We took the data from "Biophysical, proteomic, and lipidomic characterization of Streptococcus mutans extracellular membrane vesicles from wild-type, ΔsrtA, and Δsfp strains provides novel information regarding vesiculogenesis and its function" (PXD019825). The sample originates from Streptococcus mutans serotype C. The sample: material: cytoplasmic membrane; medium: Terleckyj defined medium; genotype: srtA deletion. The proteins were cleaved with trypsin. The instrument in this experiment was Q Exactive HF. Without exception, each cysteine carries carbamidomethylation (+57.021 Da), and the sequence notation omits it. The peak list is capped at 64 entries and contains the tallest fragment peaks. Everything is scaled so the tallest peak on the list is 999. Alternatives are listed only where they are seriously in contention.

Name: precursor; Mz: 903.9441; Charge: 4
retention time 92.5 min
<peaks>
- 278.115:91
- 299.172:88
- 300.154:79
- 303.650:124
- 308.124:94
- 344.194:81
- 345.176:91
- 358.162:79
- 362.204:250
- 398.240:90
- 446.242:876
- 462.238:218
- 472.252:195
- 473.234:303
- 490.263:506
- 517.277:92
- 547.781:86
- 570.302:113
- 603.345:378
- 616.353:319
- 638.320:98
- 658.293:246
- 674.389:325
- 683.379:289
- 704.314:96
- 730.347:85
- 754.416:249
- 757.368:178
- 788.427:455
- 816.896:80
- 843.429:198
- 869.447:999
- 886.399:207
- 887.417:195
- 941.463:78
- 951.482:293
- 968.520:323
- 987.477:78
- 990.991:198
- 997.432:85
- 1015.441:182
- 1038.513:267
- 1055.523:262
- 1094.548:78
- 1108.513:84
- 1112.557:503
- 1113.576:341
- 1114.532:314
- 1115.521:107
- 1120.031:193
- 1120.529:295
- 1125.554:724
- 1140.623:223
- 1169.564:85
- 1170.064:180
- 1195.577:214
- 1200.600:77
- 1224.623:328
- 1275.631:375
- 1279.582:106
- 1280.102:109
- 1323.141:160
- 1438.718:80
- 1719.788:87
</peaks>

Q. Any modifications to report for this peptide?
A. The answer is no.

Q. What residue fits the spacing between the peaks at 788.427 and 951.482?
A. Subtraction gives 163.055, which matches the residue mass of tyrosine (Y) (163.063).

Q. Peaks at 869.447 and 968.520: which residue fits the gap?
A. Gap of 99.073 observed, consistent with residue mass 99.068 for valine (V).

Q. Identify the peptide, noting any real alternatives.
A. {"KQQANLADVSGYVEEVYSGHNVVSSYNAIQQSK": "near certain, 99%"}

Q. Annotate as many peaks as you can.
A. 278.115 internal YN | 299.172 internal ANL | 300.154 internal LAD | 308.124 internal SGY | 344.194 y3-H2O | 345.176 y3-NH3 | 358.162 internal VEE | 362.204 y3 | 462.238 internal YNAI | 472.252 y4-H2O | 473.234 y4-NH3 | 490.263 y4 | 547.781 b11-H2O^2 | 570.302 b5 | 603.345 y5 | 638.320 b12^2 | 674.389 y6 | 683.379 b6 | 754.416 b7 | 788.427 y7 | 816.896 b15^2 | 869.447 b8 | 941.463 y17^2 | 951.482 y8 | 968.520 b9 | 990.991 y18^2 | 1038.513 y9 | 1055.523 y19^2 | 1094.548 b11-H2O | 1108.513 y10-NH3 | 1112.557 b11 | 1120.031 y20^2 | 1120.529 y20^2 iso1 | 1125.554 y10 | 1169.564 y21^2 | 1170.064 y21^2 iso1 | 1224.623 y11 | 1275.631 b12 | 1323.141 y24^2